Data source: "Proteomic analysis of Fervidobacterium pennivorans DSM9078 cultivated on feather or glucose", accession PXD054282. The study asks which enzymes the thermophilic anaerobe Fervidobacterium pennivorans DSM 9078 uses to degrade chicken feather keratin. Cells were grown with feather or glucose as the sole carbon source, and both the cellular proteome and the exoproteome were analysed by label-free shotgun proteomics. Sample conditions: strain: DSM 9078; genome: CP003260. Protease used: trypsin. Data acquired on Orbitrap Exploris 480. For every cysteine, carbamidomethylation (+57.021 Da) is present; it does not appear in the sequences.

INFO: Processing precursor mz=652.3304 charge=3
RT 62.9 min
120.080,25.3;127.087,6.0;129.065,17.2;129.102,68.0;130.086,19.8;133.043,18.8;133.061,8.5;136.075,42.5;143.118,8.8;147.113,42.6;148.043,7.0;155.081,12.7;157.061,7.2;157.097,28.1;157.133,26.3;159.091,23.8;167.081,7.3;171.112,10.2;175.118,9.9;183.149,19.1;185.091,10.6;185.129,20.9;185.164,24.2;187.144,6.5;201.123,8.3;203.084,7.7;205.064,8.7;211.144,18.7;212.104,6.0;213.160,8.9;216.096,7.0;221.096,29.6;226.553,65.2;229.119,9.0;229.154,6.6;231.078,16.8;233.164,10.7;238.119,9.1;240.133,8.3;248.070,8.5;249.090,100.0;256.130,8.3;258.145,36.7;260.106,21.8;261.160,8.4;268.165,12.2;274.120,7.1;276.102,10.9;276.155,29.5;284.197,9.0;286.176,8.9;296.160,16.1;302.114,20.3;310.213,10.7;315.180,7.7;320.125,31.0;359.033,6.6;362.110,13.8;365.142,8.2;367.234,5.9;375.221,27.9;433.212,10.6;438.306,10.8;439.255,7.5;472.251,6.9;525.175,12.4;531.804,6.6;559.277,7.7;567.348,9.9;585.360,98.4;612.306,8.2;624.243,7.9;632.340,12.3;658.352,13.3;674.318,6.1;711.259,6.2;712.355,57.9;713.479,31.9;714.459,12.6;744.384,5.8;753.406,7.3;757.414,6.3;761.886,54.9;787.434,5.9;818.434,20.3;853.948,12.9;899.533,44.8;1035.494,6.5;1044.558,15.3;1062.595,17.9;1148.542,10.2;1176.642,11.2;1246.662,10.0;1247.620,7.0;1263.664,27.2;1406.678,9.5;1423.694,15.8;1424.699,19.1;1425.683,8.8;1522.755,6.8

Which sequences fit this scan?
1. M[Oxidation]TAIVCSNYWKPIVEK (0.99)

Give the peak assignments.
| m/z | ion |
|---|---|
| 249.090 | b2 |
| 585.360 | y5 |
| 129.102 | y1-H2O |
| 712.355 | y11^2 |
| 761.886 | y12^2 |
| 899.533 | y7 |
| 147.113 | y1 |
| 136.075 | imm Y |
| 258.145 | y2-H2O |
| 320.125 | b3 |
| 221.096 | a2 |
| 276.155 | y2 |
| 375.221 | y3 |
| 1263.664 | y10 |
| 157.133 | internal-AI-CO |
| 185.164 | internal-IV-CO |
| 159.091 | imm W |
| 260.106 | internal-VC |
| 185.129 | internal-AI |
| 818.434 | y13^2 |
| 302.114 | b3-H2O |
| 130.086 | y1-NH3 |
| 1424.699 | y11 13C |
| 183.149 | internal-PI-CO |
| 133.043 | imm C(cam) |
| 211.144 | internal-PI |
| 1062.595 | y8 |
| 231.078 | b2-H2O |
| 1423.694 | y11 |
| 362.110 | internal-CSN |
| 853.948 | y14^2 |
| 525.175 | internal-CSNY |
| 632.340 | y10^2 |
| 268.165 | internal-TAI-H2O |
| 1176.642 | y9 |
| 438.306 | internal-KPIV |
| 310.213 | internal-PIV |
| 433.212 | b4 |
| 185.091 | b2-CH4SO |
| 1246.662 | y10-NH3 |
| 567.348 | y5-H2O |
| 1406.678 | y11-NH3 |
| 229.119 | internal-VE |
| 284.197 | internal-AIV |
| 213.160 | internal-IV |
| 286.176 | internal-TAI |
| 248.070 | internal-CS |
| 201.123 | internal-VE-CO |
| 256.130 | b3-CH4SO |
| 365.142 | internal-SNY |
| 315.180 | internal-WK |
| 439.255 | internal-PIVE |
| 1522.755 | y12 |
| 531.804 | y8^2 |